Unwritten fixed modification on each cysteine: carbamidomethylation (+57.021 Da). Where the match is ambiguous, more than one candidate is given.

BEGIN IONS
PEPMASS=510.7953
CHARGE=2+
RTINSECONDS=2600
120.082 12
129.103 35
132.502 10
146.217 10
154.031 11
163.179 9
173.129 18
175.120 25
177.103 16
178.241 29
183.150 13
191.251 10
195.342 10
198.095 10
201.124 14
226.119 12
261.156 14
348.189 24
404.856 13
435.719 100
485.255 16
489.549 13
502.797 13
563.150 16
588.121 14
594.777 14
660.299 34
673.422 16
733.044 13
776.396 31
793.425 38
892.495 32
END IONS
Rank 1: KVQFAVSNK (0.99)
Theoretical neutral mass: 1019.5764 Da; Mass error: -0.3 ppm; Matched intensity: 29%; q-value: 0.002; Protein match: Protein disulfide-isomerase (pdi-3, G5ED07); Residues: 285-293; Organism: Caenorhabditis elegans; Neutral mass: 1019.576 Da; Stretches of unproven order: Q3-V6, N8-K9
Assigned peaks: 120.082 (imm(F)), 129.103 (y1-H2O+), 261.156 (y2+), 348.189 (y3+), 776.396 (y7-NH3+), 793.425 (y7+), 892.495 (y8+)

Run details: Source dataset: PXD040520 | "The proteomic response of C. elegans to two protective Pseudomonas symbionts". The analysed material came from Caenorhabditis elegans. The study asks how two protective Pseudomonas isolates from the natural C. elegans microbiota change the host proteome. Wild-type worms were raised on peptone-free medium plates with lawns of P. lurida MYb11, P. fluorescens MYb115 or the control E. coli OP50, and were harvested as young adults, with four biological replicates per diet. Experimental condition: material: whole body; genotype: wild type; treatment: Pseudomonas lurida MYb11; time: 12 h post L4 (young adult); medium: peptone-free medium plates. Proteins were digested with trypsin. The mass spectrometer used was Orbitrap Fusion Lumos, with HCD as the fragmentation method.